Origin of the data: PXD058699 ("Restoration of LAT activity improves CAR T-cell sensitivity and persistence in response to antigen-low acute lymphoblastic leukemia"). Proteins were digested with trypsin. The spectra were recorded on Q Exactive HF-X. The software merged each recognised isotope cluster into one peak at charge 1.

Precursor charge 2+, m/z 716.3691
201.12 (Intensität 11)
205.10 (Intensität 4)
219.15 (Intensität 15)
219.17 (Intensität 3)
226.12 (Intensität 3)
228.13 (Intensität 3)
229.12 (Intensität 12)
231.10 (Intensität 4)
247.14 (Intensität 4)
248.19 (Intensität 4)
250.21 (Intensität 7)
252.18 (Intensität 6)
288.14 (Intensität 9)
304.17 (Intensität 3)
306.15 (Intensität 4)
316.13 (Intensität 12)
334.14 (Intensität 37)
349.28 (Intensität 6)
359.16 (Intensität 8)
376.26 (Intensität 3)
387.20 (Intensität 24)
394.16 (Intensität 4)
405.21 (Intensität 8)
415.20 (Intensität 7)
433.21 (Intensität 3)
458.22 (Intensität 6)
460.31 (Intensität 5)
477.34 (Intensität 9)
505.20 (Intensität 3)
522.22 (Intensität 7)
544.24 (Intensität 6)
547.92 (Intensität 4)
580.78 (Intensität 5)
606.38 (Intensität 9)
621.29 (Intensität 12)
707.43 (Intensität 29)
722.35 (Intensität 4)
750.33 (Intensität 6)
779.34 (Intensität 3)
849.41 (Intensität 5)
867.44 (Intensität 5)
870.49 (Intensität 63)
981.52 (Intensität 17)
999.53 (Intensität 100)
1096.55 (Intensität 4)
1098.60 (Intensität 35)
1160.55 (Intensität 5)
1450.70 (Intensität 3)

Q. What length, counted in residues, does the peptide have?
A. 12 amino acid residues.

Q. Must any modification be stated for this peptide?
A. Yes. Modification list: a SILAC label on K12.

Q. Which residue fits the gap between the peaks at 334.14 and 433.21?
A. Delta = 99.07; match: valine (V) (residue mass 99.07).

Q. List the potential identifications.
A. EGFVEYTEQVVK(+4.03)
Assignment confidence: secure

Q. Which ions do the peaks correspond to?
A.
ion	m/z
y8	999.53
y7	870.49
b3	334.14
y9	1098.60
y6	707.43
y8-H2O	981.52
int(FV-CO)	219.15
b3-H2O	316.13
int(VE)	229.12
int(VE-CO)	201.12
y5	606.38
y4	477.34
a4	405.21
int(TEQ)	359.16
b4-H2O	415.20
y2	250.21
int(YTEQ)	522.22
int(TEQV)	458.22
y3	349.28
b5-H2O	544.24
y4-NH3	460.31
int(FV)	247.14
int(GF)	205.10
a3	306.15
int(TE)	231.10
int(QV)	228.13
b4	433.21
int(GFV)	304.17

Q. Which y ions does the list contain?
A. y2, y3, y4, y5, y6, y7, y8 and y9.

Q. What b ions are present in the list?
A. b3 and b4.